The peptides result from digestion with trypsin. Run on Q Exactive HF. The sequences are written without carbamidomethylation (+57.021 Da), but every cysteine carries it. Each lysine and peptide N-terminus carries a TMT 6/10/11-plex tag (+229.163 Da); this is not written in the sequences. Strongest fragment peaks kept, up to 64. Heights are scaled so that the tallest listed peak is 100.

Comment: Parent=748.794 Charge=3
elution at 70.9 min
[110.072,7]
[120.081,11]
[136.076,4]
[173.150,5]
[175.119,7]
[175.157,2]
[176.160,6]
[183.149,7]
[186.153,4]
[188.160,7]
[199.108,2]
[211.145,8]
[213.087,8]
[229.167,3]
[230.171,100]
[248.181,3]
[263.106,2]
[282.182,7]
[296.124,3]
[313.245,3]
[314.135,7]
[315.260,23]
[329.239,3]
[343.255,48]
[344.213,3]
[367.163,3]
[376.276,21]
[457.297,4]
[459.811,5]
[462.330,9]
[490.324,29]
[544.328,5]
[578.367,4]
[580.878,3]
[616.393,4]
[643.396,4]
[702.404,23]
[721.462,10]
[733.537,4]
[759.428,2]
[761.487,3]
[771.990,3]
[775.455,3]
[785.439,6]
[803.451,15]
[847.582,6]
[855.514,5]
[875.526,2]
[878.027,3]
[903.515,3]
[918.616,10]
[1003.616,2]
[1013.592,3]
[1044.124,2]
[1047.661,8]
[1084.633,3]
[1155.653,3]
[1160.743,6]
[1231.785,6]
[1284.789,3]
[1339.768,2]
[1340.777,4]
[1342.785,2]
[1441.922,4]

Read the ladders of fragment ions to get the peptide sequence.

With a charge of 3+, the precursor at m/z 748.794 amounts to 2243.360 Da as a neutral molecule.

Reading from the C-terminal end, the y series starts at water plus a proton (19.018):
y1 376.276: +357.258 = K(+229.16)
y2 733.537: +357.261 = K(+229.16)
y3 847.582: +114.045 = N
y4 918.616: +71.034 = A
y5 1047.661: +129.045 = E
y6 1160.743: +113.082 = L/I
y7 1231.785: +71.042 = A
y9 1441.922: +210.137 = a gap that may be L/I + P (this step gives no order)
From the final y ion to the full peptide (MH+): 802.45 = unidentified residues

b ions: N-terminus first, starting mass one proton (1.007):
b1 343.255: +342.248 = L/I with the terminal +229.16
b2 490.324: +147.069 = F
b4 702.404: +212.080 = a gap that may be D + P (this step gives no order)
b5 803.451: +101.047 = T
b7 1013.592: +210.141 = a gap that may be L/I + P (this step gives no order)
b8 1084.633: +71.041 = A

That gives LF[212.080]T[210.141]ALEANKK; these steps do not settle the rest. Leu and Ile weigh the same, so both are written L.

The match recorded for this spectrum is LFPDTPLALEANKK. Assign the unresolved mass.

PD weighs 212.080, for the gap of 212.080.
PL weighs 210.137, for the gap of 210.141.
Total: 2243.350 Da calculated, 2243.360 Da from the precursor.

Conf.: 0.99
What each peak is: [(120.081, "immonium F"), (183.149, "int PL-28"), (199.108, "int TP"), (211.145, "int PL"), (213.087, "int PD"), (230.171, "cleaved tag"), (282.182, "int PLA"), (296.124, "int PDT-18"), (314.135, "int PDT"), (315.260, "a_1"), (343.255, "b_1"), (376.276, "y_1"), (459.811, "y_4^2"), (462.330, "a_2"), (490.324, "b_2"), (580.878, "y_6^2"), (616.393, "y_7^2"), (702.404, "b_4"), (721.462, "y_9^2"), (733.537, "y_2"), (771.990, "y_10^2"), (775.455, "a_5"), (785.439, "b_5-18"), (803.451, "b_5"), (847.582, "y_3"), (878.027, "y_12^2"), (918.616, "y_4"), (1013.592, "b_7"), (1047.661, "y_5"), (1084.633, "b_8"), (1160.743, "y_6"), (1231.785, "y_7"), (1441.922, "y_9")]